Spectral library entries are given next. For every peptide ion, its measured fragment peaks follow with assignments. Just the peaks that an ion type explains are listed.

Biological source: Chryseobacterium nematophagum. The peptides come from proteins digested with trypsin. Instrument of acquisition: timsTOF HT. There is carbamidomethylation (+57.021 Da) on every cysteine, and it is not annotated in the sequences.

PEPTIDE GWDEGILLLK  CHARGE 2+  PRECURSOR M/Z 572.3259
216.112 3 a2
244.109 4 b2
260.198 2 y2
282.143 2 int EGI-H2O
300.153 1 int EGI
341.125 1 b3-H2O
359.135 8 b3
373.280 6 y3
397.279 2 int GILL
413.238 1 int EGIL
415.185 12 int DEGI
486.366 6 y4
527.190 2 b5-H2O
535.307 1 y9-NH3(2+)
545.202 2 b5
563.318 2 parent-H2O(2+)
599.454 3 y5
656.469 34 y6
658.289 3 b6
767.509 2 y7-H2O
771.356 1 b7
785.514 28 y7
866.438 1 b8-H2O
882.526 7 y8-H2O
900.540 100 y8
Probability correct: 99%

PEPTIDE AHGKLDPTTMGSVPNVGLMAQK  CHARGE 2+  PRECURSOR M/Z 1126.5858
302.153 4 int GLM
346.206 7 y3
368.192 4 int PNVG
394.227 6 b4
414.233 7 int GKLD
477.247 4 y4
507.297 8 b5
622.335 100 b6
647.353 22 y6
719.397 4 b7
746.430 5 y7
753.871 5 b15(2+)
820.420 4 b8
843.456 7 y8-NH3
921.477 4 b9
953.979 12 b19(2+)
957.523 39 y9
1024.520 4 a10
1045.034 4 b21-NH3(2+)
1052.509 3 b10
1196.555 3 b12
1295.641 34 b13
1331.677 4 y13
1630.802 7 y16
2044.063 29 y20
2106.055 28 b21
Probability correct: 99%

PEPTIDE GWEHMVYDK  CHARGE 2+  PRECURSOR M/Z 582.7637
216.115 1 a2
244.109 4 b2
249.099 3 int EH-H2O
262.141 5 y2
267.109 3 int EH
269.108 3 int HM
368.174 4 int HMV
378.165 1 int VYD
380.139 4 int EHM-H2O
394.179 1 int MVY
398.150 11 int EHM
425.203 18 y3
482.216 6 a4
497.218 5 int EHMV
509.207 2 int MVYD
510.209 14 b4
524.272 15 y4
573.753 4 parent-H2O(2+)
613.255 8 a5
623.238 2 b5-H2O
637.305 1 y5-H2O
641.251 24 b5
655.313 35 y5
712.324 7 a6
740.319 26 b6
774.359 4 y6-H2O
792.372 52 y6
875.384 4 a7
903.384 6 b7
903.399 21 y7-H2O
921.415 38 y7
1018.411 12 b8
1090.474 4 y8-NH3
1107.495 7 y8
1164.519 100 parent
Probability correct: 99%

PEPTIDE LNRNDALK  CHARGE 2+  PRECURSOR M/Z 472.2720
260.199 2 y2
331.235 4 y3
384.233 3 b3
386.181 1 int RND
463.261 2 parent-H2O(2+)
481.248 1 b4-NH3
498.278 2 b4
500.221 8 int NRND
560.302 1 y5
596.280 4 b5-NH3
613.306 97 b5
656.349 16 a6
667.317 5 b6-NH3
684.343 100 b6
699.378 2 y6-NH3
716.406 2 y6
769.431 47 a7
797.428 48 b7
813.422 4 y7-NH3
830.449 8 y7
943.535 59 parent
Probability correct: 99%

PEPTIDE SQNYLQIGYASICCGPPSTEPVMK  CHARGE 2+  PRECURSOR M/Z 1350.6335
474.278 32 y4
493.207 11 b4
588.270 45 b5-H2O
589.257 9 b5-NH3
603.312 15 y5
606.293 32 b5
717.320 34 b6-NH3
734.351 34 b6
829.419 12 b7-H2O
830.398 14 b7-NH3
847.434 100 b7
904.450 15 b8
985.497 46 y9
1049.502 16 b9-H2O
1067.520 21 b9
1138.552 36 b10
1202.569 8 y11
1234.568 14 y22-NH3(2+)
1342.094 8 parent-NH3(2+)
1362.597 14 y12
Probability correct: 99%

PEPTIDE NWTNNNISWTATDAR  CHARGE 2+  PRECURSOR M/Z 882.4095
246.155 4 y2
273.133 14 a2
301.130 12 b2
361.182 5 y3
384.168 7 b3-H2O
402.176 13 b3
462.232 10 y4
533.267 20 y5
613.233 5 b5-NH3
616.305 3 y6-H2O
630.267 14 b5
634.318 56 y6
727.276 5 b6-NH3
744.311 5 b6
816.876 8 y14-NH3(2+)
820.399 19 y7
825.387 3 y14(2+)
825.882 4 y14(2+) 13C
829.396 7 a7
840.363 25 b7-NH3
857.388 23 b7
873.409 11 parent-H2O(2+)
889.423 4 y8-H2O
907.428 86 y8
927.391 5 b8-NH3
1020.517 14 y9
1130.507 4 b9
1134.558 13 y10
1231.569 4 b10
1248.594 3 y11
1345.606 4 y12-NH3
1362.644 25 y12
1445.675 8 y13-H2O
1446.658 5 y13-NH3
1463.690 43 y13
1763.818 100 parent
Probability correct: 99%